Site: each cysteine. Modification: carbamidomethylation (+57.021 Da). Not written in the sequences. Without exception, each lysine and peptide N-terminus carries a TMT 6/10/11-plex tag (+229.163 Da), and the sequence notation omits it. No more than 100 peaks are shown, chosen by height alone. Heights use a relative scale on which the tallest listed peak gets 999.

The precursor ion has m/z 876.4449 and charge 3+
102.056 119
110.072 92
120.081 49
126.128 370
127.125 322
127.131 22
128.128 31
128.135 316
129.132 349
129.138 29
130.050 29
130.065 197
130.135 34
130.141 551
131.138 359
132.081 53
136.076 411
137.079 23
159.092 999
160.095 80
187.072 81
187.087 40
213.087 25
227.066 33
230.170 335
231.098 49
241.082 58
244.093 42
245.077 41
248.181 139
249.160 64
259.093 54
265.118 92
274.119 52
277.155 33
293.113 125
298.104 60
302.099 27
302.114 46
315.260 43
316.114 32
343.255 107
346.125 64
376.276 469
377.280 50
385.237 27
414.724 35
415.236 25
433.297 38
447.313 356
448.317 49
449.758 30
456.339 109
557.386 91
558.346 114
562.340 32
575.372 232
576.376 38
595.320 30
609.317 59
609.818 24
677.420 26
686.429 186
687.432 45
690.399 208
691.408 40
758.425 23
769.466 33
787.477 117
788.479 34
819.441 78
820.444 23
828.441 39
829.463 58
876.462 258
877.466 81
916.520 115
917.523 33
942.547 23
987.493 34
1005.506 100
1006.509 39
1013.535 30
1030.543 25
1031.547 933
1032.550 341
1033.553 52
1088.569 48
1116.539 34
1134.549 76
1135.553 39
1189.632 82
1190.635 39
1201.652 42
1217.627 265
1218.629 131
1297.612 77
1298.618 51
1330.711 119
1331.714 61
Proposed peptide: LLTETEDWLYEEGEDQAK
Conf.: high
Mods: only the fixed ones | Chemical formula: C111[13C]8H181N23[15N]2O41 | Theoretical neutral mass: 2626.3056 Da | Backbone bonds with an ion: 16 of 17 | Measured neutral mass: 2626.313 Da
Interpreted peaks: y1 at 376.276, y2 at 447.313, y3 at 575.372, y4 at 690.399, y5 at 819.441, y7 at 1005.506, y8 at 1134.549, y9 at 1297.612, b1 at 343.255, b2 at 456.339, b3 at 557.386, b4 at 686.429, b5 at 787.477, b6 at 916.520, b7 at 1031.547, b8 at 1217.627, b9 at 1330.711, y3-NH3 at 558.346, y7-H2O at 987.493, y8-H2O at 1116.539, b5-H2O at 769.466, b7-H2O at 1013.535, a1 at 315.260, a8 at 1189.632, internal EG at 187.072, internal TE-H2O at 213.087, internal ED-H2O at 227.066, internal TE at 231.098, internal EE-H2O at 241.082, internal DQ at 244.093, internal ED at 245.077, internal LY-CO at 249.160, internal EE at 259.093, internal YE-CO at 265.118, internal DW-CO at 274.119, internal LY at 277.155, internal YE at 293.113, internal EEG-H2O at 298.104, internal GED at 302.099, internal DW at 302.114, internal EEG at 316.114, internal TED at 346.125, E immonium at 102.056, Y immonium at 136.076, W immonium at 159.092, cleaved tag at 230.170, tag reporter at 126.128, tag reporter at 127.125, tag reporter at 127.131, tag reporter at 128.128, tag reporter at 128.135, tag reporter at 129.132, tag reporter at 129.138, tag reporter at 130.135, tag reporter at 130.141, tag reporter at 131.138, Y immonium M+1 at 137.079, W immonium M+1 at 160.095, y1 M+1 at 377.280, y2 M+1 at 448.317, y3 M+1 at 576.376, b4 M+1 at 687.432, y4 M+1 at 691.408, b5 M+1 at 788.479, y5 M+1 at 820.444, b6 M+1 at 917.523, y7 M+1 at 1006.509, b7 M+1 at 1032.550, b7 M+2 at 1033.553, y8 M+1 at 1135.553, a8 M+1 at 1190.635, b8 M+1 at 1218.629, y9 M+1 at 1298.618, b9 M+1 at 1331.714

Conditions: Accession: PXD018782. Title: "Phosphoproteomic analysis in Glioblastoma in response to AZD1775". Organism(s): Homo sapiens. Cleaved with trypsin. Fragmentation | HCD.